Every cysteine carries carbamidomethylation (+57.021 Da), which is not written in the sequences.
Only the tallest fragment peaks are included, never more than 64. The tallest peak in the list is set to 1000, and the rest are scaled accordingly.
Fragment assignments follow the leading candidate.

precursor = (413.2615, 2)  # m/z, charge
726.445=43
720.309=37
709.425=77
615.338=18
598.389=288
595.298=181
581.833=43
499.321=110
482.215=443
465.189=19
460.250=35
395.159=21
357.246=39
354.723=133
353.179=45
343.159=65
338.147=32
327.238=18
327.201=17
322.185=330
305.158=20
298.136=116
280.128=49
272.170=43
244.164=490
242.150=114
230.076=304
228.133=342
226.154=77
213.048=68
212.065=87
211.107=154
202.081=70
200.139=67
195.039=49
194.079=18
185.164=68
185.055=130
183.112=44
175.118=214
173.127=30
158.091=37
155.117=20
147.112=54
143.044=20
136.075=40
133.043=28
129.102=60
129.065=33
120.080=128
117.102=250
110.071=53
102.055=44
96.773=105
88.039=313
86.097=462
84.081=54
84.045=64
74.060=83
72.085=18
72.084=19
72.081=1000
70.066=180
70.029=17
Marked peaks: 70.066 = imm. P, 72.081 = imm. V, 84.045 = imm. Q-NH3, 84.081 = imm. K-NH3, 86.097 = imm. L/I, 129.102 = y1-H2O, 147.112 = y1, 200.139 = a2, 211.107 = b2-NH3, 226.154 = y2-H2O, 228.133 = b2, 242.150 = int(VAA), 244.164 = y2, 327.201 = b3, 357.246 = y3, 499.321 = y5, 598.389 = y6, 709.425 = y7-NH3, 726.445 = y7
Proposed peptides: {"VQVAALPK": "99%"}
Modifications: none
Chemical formula: C38H68N10O10
Precursor mass error: -4.3 ppm
Cleavages seen: 6 of 7
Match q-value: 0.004
Observed mass: 824.508 Da
Specificity: one end was not made by the enzyme

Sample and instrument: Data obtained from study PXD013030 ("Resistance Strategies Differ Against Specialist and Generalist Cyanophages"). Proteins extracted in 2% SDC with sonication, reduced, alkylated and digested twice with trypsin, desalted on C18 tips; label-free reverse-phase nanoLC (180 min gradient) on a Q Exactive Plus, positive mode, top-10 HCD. Conditions of this sample: organism: Synechococcus; treatment: cyanophage infection. Protein digestion was performed with trypsin. MS2 fragmentation method: HCD.